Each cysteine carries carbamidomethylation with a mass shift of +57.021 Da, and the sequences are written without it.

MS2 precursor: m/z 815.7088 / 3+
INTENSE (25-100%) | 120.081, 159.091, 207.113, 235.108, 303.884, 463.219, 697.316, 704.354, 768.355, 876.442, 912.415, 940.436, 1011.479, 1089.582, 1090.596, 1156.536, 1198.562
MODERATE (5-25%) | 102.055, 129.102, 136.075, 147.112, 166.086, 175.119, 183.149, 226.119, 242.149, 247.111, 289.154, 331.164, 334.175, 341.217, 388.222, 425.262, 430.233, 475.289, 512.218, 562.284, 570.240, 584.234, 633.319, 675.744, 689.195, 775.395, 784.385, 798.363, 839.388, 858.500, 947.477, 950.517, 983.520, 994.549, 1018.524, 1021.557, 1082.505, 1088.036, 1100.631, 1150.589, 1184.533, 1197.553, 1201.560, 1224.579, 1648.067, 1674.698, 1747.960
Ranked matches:
1. SFVEVNEEGTEAAAATAAIM(ox)MMR (very low)
2. SFVEVNEEGTEAAAATAAIMM(ox)MR (very low)
3. SFVEVNEEGTEAAAATAAIMMM(ox)R (very low)
Same sequence; the site is what is uncertain.
Protein match: Serpin B6 (SERPINB6, P35237)
Labelled peaks (first sequence): 102.055 imm. E | 120.081 imm. F | 175.119 y1 | 207.113 a2 | 235.108 b2 | 334.175 b3 | 463.219 b4 | 562.284 b5 | 584.234 y4 | 633.319 y5-CH4SO | 697.316 y5 | 704.354 y6-CH4SO | 768.355 y6 | 775.395 y7-CH4SO | 839.388 y7 | 876.442 y8-CH4SO | 940.436 y8 | 947.477 y9-CH4SO | 1011.479 y9 | 1082.505 y10 | 1224.579 y12

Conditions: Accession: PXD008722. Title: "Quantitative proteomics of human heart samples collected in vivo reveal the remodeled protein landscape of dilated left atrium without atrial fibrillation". Sample source (organism): Homo sapiens. The sample: material: right atrium biopsy; clinical group: mitral valve regurgitation; fraction: 8. Protein digestion was performed with trypsin. The instrument was Q Exactive, and the fragmentation method was HCD.